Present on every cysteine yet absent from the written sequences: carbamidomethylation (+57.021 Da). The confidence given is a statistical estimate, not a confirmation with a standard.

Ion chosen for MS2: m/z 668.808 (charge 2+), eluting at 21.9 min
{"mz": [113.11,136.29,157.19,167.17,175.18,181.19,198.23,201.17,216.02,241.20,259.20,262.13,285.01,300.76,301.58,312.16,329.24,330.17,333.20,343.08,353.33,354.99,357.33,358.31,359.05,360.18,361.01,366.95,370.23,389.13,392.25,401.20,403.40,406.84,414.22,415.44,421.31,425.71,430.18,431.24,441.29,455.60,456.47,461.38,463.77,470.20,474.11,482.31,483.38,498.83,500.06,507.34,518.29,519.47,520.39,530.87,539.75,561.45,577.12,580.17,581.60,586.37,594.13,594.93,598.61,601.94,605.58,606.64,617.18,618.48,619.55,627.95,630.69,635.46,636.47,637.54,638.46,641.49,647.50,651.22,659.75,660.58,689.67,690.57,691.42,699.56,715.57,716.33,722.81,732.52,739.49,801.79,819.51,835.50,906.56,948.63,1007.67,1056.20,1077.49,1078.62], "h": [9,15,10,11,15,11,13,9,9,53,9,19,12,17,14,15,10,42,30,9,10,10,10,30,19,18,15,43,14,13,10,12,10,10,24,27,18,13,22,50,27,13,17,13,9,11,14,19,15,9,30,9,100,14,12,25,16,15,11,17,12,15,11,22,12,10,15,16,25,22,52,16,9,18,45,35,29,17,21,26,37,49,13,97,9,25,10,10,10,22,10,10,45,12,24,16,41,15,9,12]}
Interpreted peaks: 175.18 y1+ +R; 262.13 y2+ +S; 333.20 y3+ +A; 461.38 y4+ +Q; 619.55 y6+ +TG; 690.57 y7+ +A; 819.51 y8+ +E; 906.56 y9+ +S; 1007.67 y10+ +T; 1078.62 y11+ +A; 259.20 b2+ +[+43.0058]-SQ; 330.17 b3+ +A; 431.24 b4+ +T; 647.50 b6+ +SE; 157.19 y1-H2O+; 241.20 b2-H2O+; 312.16 b3-H2O+; 414.22 b4-NH3+; 518.29 y5+ or b5+; 659.75 prec-H2O++; 691.42 y7+ iso1
Best hit: [+43.0058]-SQATSEATGQASR (confidence 90%)
Modified residues: carbamylation on the N-terminus | Explained intensity: 36%

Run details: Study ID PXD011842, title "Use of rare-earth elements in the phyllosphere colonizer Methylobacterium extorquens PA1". The sample under study is from Methylorubrum extorquens PA1. Experimental condition: strain: PA1; material: bacterial cells. Digestion was done with trypsin. These are HCD spectra acquired on Orbitrap Fusion. Low-resolution MS/MS; allow 0.5 m/z on fragment masses.